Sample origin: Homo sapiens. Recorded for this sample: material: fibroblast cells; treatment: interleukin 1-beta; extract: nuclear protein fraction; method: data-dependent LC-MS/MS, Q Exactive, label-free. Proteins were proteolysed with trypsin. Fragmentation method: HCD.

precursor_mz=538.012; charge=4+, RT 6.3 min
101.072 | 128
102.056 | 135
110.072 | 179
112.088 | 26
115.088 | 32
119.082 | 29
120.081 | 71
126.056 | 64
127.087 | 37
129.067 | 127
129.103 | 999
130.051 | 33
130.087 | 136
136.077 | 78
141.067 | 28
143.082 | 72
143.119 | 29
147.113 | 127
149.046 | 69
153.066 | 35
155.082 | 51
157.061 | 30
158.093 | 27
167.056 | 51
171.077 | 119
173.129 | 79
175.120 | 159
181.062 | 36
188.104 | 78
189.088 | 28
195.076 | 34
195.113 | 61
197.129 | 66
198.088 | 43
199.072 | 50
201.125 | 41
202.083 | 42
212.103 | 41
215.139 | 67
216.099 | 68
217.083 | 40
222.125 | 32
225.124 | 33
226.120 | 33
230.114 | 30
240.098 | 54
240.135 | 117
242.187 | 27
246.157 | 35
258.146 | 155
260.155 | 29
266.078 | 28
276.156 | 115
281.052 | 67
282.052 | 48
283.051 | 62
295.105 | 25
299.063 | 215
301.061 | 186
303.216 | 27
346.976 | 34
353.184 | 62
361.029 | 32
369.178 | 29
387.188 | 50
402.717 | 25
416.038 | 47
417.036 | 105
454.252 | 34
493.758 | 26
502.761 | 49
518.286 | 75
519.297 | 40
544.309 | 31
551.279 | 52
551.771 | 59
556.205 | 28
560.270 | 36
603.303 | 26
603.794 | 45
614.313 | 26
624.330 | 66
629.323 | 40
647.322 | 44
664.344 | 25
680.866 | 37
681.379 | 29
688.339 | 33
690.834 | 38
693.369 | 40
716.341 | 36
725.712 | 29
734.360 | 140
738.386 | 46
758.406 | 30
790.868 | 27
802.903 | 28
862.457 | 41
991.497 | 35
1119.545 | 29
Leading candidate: NTQSNEDLKQEKSELEEK
Probability correct: 99%
Runners-up: none close
PTMs: none
Formula: C87H145N25O38
Theoretical neutral mass: 2148.0182 Da
Intensity explained: 43%
Taxon: Homo sapiens
Observed mass: 2148.019 Da
Order not shown by the fragments: N1-T2, Q3-N5, L15-E16
Annotation:
101.07 imm Q
102.06 imm E
129.10 y1-H2O
130.09 y1-NH3
147.11 y1
188.10 a2
198.09 b2-H2O
199.07 b2-NH3
216.10 b2
258.15 y2-H2O
276.16 y2
387.19 y3-H2O
454.25 y11³⁺
518.29 y4
551.28 y9-H2O²⁺
551.77 y9-NH3²⁺
624.33 y10²⁺
629.32 y5-H2O
647.32 y5
680.87 y11²⁺
716.34 y6-H2O
734.36 y6
738.39 y12²⁺
802.90 y13²⁺
862.46 y7
991.50 y8
1119.55 y9